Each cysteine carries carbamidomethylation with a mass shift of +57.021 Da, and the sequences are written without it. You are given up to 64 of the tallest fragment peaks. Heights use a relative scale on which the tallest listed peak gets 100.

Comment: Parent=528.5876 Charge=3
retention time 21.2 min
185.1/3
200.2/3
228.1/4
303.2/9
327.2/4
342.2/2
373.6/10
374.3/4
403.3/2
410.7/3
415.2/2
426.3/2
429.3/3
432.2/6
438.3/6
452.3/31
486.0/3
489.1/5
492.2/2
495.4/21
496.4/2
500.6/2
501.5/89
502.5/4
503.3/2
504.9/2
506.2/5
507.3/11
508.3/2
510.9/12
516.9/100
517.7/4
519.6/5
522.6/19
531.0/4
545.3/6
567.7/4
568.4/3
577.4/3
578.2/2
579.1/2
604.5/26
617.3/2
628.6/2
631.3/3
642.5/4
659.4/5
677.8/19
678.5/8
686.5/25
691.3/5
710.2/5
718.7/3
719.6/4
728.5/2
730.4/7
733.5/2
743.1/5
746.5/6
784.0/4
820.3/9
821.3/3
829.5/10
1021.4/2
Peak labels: 303.2 y2 +RK | 432.2 y3 +E | 545.3 y4 +I | 659.4 y5 +N | 746.5 y6 +S | 373.6 y6++ | 438.3 y7++ +E | 495.4 y8++ +N | 604.5 y10++ +M[+15.9949]A | 677.8 y11++ +F | 452.3 y11+++ | 415.2 y3-NH3 | 506.2 b4-H2O | 507.3 b4-NH3 | 691.3 b6-H2O | 820.3 b7-H2O | 1021.4 b9-H2O | 522.6 precursor-H2O+++ | 508.3 b4-NH3 iso1
Match: QTFM[+15.9949]ANESNIERK
How sure: 99%
Molecular formula: C65H106N20O24S
Explained intensity: 35%
Cleavages seen: 9 of 12
Precursor neutral mass: 1582.741 Da
Order not shown by the fragments: Q1-T2, M4-A5, R12-K13

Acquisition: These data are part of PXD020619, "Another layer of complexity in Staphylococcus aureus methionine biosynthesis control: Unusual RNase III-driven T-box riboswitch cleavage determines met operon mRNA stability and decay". Origin (species): Staphylococcus aureus subsp. aureus str. Newman. The sample: strain: Newman; material: cells; medium: chemically defined medium without methionine; treatment: methionine addition after methionine deprivation; dose: 10 mM methionine; time: 60 min after methionine addition; method: Orbitrap Elite, label-free. The digestion used trypsin. Fragmentation by CID. Fragment m/z values are accurate only to about 0.5.